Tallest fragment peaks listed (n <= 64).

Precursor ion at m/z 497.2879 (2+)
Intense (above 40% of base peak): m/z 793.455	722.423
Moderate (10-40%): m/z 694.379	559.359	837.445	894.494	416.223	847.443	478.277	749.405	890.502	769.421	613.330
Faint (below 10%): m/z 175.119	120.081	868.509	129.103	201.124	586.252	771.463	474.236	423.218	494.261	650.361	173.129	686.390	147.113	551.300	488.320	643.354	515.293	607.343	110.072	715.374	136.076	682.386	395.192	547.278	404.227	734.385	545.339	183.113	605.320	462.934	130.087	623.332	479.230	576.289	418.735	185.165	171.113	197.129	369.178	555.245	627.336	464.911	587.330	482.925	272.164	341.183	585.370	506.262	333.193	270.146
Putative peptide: VTVSLAFEK
Confidence in the match: 0.99
Modifications: none | Molecular formula: C46H76N10O14 | Calculated monoisotopic mass: 992.5542 Da | Matched intensity: 35% | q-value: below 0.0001 | Protein match: Transmembrane amino acid transporter protein (BN1205_067040, B9Q7Y3) | Protein positions: 450-458 | Species: Toxoplasma gondii | Neutral mass: 992.561 Da
Fragment ions:
  120.08 immonium F
  129.10 y1-H2O
  130.09 y1-NH3
  147.11 y1
  173.13 a2
  183.11 b2-H2O
  201.12 b2
  494.26 y4
  607.34 y5
  694.38 y6
  793.46 y7
  894.49 y8
Apparently also in the isolation window: FGFQVPGSR [z=2] - y1 175.12, y4 416.22, y5 515.29, y6 643.35, y8 847.44

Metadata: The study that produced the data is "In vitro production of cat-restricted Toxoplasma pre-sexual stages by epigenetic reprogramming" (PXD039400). Species in the dataset: Homo sapiens and Toxoplasma gondii RH. The sample: strain: RH AP2XII-1 mAID / AP2XI-2 mAID; material: infected human foreskin fibroblast cells; genotype: AP2XII-1 and AP2XI-2 conditional double knockdown (auxin-inducible degron); treatment: indole-3-acetic acid (AP2 depletion); time: 48 h; medium: DMEM with 10% fetal bovine serum. The proteins had been digested by trypsin. The experiment used Q Exactive HF as its mass spectrometer.